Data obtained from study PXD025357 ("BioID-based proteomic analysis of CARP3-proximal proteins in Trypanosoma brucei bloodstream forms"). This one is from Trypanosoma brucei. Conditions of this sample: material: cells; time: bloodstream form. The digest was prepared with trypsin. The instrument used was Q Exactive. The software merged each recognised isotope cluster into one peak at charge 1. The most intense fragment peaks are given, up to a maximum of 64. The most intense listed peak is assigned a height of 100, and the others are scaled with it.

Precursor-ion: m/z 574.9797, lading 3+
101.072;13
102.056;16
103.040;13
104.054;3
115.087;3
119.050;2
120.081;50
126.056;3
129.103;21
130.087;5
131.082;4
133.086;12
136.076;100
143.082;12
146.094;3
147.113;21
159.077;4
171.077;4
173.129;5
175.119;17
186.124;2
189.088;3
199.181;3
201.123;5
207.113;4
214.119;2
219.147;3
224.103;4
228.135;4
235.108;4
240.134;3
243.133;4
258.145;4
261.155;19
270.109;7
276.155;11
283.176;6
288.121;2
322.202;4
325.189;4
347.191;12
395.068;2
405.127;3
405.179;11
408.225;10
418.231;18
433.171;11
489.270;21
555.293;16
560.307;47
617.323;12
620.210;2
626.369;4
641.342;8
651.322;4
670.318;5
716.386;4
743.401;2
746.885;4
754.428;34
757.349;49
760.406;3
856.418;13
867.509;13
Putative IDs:
1. IPK[Carbamidomethyl]VMQLVSDFFGGK - 0.35
2. [Carbamidomethyl]-IPKVMQLVSDFFGGK - 0.30
3. IPKVM[Carbamidomethyl]QLVSDFFGGK - 0.10
Fragment annotation under the best match: 101.072 = immonium Q, 104.054 = immonium M, 120.081 = immonium F, 129.103 = y(1)-H2O, 130.087 = y(1)-NH3, 131.082 = y(3)++, 147.113 = y(1), 186.124 = y(2)-H2O, 261.155 = y(3), 408.225 = y(4), 555.293 = y(5), 626.369 = b(5), 641.342 = internal-PK[Carbamidomethyl]VMQ, 670.318 = y(6), 754.428 = b(6), 757.349 = y(7), 760.406 = b(13)++, 856.418 = y(8), 867.509 = b(7)